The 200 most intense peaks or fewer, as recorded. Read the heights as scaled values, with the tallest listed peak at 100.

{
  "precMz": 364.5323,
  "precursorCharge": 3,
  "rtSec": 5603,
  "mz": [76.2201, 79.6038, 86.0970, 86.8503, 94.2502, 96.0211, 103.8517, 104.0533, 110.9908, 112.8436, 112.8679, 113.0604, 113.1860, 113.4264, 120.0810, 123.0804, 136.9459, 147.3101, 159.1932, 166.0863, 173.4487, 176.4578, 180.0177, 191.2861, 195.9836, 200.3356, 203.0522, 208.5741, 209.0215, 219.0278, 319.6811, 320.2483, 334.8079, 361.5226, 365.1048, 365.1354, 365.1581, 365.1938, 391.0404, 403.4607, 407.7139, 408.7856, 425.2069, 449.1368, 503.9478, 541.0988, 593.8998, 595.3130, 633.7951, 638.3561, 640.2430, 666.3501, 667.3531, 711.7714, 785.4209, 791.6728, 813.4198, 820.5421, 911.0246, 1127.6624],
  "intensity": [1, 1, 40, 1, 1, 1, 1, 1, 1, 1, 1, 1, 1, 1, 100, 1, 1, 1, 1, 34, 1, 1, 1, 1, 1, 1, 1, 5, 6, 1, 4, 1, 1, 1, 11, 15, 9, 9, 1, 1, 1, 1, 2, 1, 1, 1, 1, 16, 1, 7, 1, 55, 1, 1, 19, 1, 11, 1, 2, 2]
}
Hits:
  MRHLGAFLF 99%
PTMs: none; Molecular formula: C52H78N14O10S; Error: +0.4 ppm; Backbone bonds with an ion: 5 of 8; Protein match: Transcobalamin-2 (TCN2, P20062); Residues: 1-9; Species: Homo sapiens; Precursor neutral mass: 1090.575 Da; Order not fixed by the main ion series: M1-H3, L4-G5
Fragment matches: 86.10 is immonium L/I, 104.05 is immonium M, 120.08 is immonium F, 166.09 is y1, 425.21 is b3, 595.31 is b5, 638.36 is a6, 666.35 is b6, 667.35 is b6 isotope, 785.42 is a7, 813.42 is b7

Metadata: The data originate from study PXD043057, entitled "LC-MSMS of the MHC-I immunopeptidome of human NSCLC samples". The sample was obtained from Homo sapiens. Sample conditions: material: lung tumor tissue; clinical group: non-small cell lung carcinoma; extract: MHC class I immunoprecipitation (W6/32), eluted peptides. No digest: the peptides were measured without adding a protease. Spectrometer: orbitrap.